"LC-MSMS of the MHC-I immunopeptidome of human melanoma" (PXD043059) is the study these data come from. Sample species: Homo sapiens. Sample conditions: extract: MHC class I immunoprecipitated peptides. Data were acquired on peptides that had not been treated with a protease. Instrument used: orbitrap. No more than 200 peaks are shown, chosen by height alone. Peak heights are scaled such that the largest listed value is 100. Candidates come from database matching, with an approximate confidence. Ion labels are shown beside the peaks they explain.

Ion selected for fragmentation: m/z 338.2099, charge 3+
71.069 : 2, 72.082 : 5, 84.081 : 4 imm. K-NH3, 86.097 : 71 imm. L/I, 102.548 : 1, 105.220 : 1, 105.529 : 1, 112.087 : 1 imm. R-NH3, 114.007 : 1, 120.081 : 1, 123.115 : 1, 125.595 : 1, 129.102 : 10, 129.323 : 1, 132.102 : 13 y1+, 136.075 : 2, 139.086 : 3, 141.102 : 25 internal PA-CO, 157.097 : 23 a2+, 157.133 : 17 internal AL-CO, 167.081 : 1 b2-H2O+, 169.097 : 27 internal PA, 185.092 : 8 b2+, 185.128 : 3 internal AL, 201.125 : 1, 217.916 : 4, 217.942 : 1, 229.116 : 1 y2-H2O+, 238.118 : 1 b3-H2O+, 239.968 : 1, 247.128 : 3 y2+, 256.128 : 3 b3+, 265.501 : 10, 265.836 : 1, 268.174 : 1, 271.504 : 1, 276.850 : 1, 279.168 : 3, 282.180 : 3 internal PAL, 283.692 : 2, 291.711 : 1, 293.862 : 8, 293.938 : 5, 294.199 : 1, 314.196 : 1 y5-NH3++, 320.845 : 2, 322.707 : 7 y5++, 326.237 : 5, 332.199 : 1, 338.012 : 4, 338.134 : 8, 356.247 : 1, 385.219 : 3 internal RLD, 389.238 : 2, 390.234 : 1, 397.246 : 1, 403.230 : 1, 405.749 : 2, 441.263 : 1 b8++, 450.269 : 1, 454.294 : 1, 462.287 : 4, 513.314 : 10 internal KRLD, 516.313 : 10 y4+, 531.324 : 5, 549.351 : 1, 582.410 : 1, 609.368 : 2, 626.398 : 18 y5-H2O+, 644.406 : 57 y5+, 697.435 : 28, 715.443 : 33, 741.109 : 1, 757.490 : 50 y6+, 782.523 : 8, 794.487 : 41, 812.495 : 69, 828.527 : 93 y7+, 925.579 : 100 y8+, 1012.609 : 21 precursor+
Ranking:
1. SPALKRLDL [confident]
Mods: none | Elemental formula: C45H81N13O13 | Calculated mass: 1011.6077 Da | Explained intensity: 66% | Bond coverage: 7 of 8 | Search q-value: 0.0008 | Taxon: Homo sapiens | Observed mass: 1011.608 Da